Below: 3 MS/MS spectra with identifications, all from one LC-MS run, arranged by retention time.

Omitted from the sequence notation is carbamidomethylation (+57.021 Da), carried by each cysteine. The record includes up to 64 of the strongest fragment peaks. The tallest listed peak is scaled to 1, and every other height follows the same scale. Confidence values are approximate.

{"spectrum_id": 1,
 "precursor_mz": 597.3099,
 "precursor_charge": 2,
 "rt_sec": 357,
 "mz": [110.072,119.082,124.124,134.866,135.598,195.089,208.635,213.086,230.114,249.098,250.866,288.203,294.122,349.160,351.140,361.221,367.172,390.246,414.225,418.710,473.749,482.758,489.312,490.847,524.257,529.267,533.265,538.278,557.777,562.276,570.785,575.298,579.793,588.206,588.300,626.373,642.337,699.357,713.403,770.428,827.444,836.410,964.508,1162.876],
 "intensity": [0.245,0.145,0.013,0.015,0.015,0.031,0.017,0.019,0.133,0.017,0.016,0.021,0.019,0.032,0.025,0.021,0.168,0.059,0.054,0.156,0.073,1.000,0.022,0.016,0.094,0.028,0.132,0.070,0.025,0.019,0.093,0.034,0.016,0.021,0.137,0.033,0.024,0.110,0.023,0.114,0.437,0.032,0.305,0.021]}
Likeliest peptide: TQHGGSHVSRK
Chance of being right: 99%
PTMs: none
Monoisotopic mass: 1192.6061 Da
Precursor mass error: -0.7 ppm
Intensity explained: 74%
Protein's organism: Homo sapiens
Peak labels: 390.246 is y(3), 489.312 is y(4), 626.373 is y(5), 713.403 is y(6), 770.428 is y(7), 827.444 is y(8), 414.225 is y(8)++, 964.508 is y(9), 482.758 is y(9)++, 230.114 is b(2), 367.172 is b(3), 524.257 is b(10)++, 473.749 is y(9)-H2O++, 538.278 is y(10)-NH3++, 213.086 is b(2)-NH3, 349.160 is b(3)-H2O, 588.300 is p-H2O++, 195.089 is internal HG, 110.072 is imm H

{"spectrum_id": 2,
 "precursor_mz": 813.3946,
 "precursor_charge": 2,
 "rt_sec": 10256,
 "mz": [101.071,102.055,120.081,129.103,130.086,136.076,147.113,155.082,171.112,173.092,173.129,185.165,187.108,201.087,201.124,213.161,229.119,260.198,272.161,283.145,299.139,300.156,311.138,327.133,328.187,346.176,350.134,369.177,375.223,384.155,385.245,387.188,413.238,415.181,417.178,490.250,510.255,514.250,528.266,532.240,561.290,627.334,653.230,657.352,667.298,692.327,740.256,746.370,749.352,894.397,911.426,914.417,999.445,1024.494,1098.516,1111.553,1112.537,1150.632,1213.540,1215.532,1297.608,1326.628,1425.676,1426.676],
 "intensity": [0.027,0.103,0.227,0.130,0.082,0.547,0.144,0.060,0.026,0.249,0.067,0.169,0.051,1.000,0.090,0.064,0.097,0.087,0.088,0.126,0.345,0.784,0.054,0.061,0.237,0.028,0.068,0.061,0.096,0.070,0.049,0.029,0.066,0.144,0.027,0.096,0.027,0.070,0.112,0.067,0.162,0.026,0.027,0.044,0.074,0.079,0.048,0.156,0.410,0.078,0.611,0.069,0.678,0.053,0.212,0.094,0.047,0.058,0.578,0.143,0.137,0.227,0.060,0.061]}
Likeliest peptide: AEVIDVSYGMADDLK
Chance of being right: 99%
PTMs: none
Monoisotopic mass: 1624.7654 Da
Precursor mass error: +5.7 ppm
Intensity explained: 70%
Protein's organism: Homo sapiens
Peak labels: 147.113 is y(1), 260.198 is y(2), 375.223 is y(3), 490.250 is y(4), 561.290 is y(5), 692.327 is y(6), 749.352 is y(7), 999.445 is y(9), 1098.516 is y(10), 1213.540 is y(11), 1326.628 is y(12), 1425.676 is y(13), 201.087 is b(2), 300.156 is b(3), 413.238 is b(4), 528.266 is b(5), 627.334 is b(6), 129.103 is y(1)-H2O, 130.086 is y(1)-NH3, 894.397 is y(8)-H2O, 510.255 is b(5)-H2O, 173.092 is a(2), 272.161 is a(3), 385.245 is a(4), 185.165 is internal VI-CO, 187.108 is internal VS, 201.124 is internal EV-CO, 213.161 is internal VI, 229.119 is internal EV, 328.187 is internal VID, 415.181 is internal ADDL, 102.055 is imm E, 136.076 is imm Y, 1426.676 is y(13) 13C

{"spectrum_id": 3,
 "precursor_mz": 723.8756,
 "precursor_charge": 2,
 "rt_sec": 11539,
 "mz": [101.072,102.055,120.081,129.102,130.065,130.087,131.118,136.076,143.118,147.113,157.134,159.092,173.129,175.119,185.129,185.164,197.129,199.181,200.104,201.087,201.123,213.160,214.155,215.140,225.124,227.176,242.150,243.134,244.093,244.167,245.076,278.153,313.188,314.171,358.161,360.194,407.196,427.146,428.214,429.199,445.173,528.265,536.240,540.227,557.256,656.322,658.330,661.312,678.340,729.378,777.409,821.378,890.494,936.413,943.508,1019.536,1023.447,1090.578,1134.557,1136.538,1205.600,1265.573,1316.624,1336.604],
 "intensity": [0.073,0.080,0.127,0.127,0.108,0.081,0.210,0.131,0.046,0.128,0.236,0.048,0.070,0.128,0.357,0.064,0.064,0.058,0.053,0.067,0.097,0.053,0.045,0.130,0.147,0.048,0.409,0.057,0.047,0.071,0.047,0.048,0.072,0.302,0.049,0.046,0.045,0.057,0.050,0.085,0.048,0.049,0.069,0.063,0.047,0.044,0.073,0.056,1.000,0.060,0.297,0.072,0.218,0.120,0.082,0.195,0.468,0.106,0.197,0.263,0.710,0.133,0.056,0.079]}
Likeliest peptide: IQADELVPCFVR
Chance of being right: 99%
PTMs: only the fixed ones
Monoisotopic mass: 1445.7337 Da
Precursor mass error: +2.0 ppm
Intensity explained: 54%
Protein's organism: Homo sapiens
Peak labels: 175.119 is y(1), 678.340 is y(5), 777.409 is y(6), 890.494 is y(7), 1019.536 is y(8), 1134.557 is y(9), 1205.600 is y(10), 242.150 is b(2), 313.188 is b(3), 428.214 is b(4), 557.256 is b(5), 661.312 is y(5)-NH3, 1316.624 is y(11)-NH3, 658.330 is y(11)-H2O++, 225.124 is b(2)-NH3, 540.227 is b(5)-NH3, 214.155 is a(2), 185.164 is internal LV-CO, 197.129 is internal VP, 200.104 is internal QA, 213.160 is internal LV, 215.140 is internal EL-CO, 243.134 is internal EL, 245.076 is internal DE, 358.161 is internal DEL, 429.199 is internal ADEL, 101.072 is imm Q, 102.055 is imm E, 120.081 is imm F

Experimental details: The biological source of the sample is Homo sapiens. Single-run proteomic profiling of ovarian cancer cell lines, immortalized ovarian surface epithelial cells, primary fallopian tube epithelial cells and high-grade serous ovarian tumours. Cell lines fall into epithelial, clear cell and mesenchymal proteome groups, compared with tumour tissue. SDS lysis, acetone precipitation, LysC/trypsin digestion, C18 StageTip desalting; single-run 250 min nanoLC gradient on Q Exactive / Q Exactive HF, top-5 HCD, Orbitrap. Conditions of this sample: material: cell line; strain: OVISE. Digestion: trypsin. Acquired with HCD fragmentation.